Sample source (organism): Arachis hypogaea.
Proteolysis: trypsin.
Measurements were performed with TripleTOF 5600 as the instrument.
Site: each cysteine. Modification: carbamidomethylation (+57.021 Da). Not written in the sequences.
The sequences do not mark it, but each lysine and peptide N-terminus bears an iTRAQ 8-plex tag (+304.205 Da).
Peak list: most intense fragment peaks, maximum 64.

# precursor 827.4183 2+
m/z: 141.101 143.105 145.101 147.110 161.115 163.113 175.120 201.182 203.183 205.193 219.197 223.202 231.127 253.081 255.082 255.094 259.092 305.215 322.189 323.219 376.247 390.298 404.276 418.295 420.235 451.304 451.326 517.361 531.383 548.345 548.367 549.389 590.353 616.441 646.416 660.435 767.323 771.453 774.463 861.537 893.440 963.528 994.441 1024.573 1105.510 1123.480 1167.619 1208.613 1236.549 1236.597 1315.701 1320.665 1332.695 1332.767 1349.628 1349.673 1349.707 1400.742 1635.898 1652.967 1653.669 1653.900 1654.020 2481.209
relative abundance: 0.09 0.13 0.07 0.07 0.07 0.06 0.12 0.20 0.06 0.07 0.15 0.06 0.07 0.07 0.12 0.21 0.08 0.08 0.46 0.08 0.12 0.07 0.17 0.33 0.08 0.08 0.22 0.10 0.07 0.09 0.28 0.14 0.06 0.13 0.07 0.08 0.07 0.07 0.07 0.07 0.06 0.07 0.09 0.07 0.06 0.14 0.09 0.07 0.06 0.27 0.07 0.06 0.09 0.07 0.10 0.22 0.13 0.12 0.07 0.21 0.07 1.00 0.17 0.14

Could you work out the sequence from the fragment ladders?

The 2+ precursor at m/z 827.4183 corresponds to a neutral mass of 1652.822 Da.

y ions: C-terminus first, starting mass water plus a proton (19.018):
y1 175.120: +156.102 = R
y2 322.189: +147.069 = F
y? 767.323: +445.134 = a gap of unknown composition
y? 994.441: +227.118 = possibly L/I + N, or Q + V (order not shown)
y? 1123.480: +129.039 = E
MH+ minus the last y ion: 530.35 = a gap of unknown composition

For the b series, read from the N-terminus and start from a proton (1.007):
b1 418.295: +417.288 = L/I with the terminal +304.21
b2 531.383: +113.088 = L/I
b3 660.435: +129.052 = E
b4 774.463: +114.028 = N
b? 1332.695: +558.232 = a gap of unknown composition
Subtract the last b ion from the whole peptide (MH+, less water): 303.12 = possibly M(+15.99) + R (order not shown)

Between the cleavages of b 774.463 and y 767.323, by the precursor mass: 113.05 = L/I

The steps fix LLENL<gap 445.134>FR, where a mass stands for residues that they leave open. Each L may be isoleucine.

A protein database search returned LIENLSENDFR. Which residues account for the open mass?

The gap of 445.134 is SEND, calculated 445.144.
Peptide mass: 1652.868 Da (calculated).

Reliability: 0.99
Explained peaks:
- 175.12: y1
- 305.22: whole tag
- 322.19: y2
- 390.30: a1
- 418.30: b1
- 531.38: b2
- 660.44: b3
- 767.32: y6
- 774.46: b4
- 994.44: y8
- 1105.51: y9-H2O
- 1123.48: y9
- 1236.60: y10
- 1315.70: b9-NH3
- 1332.70: b9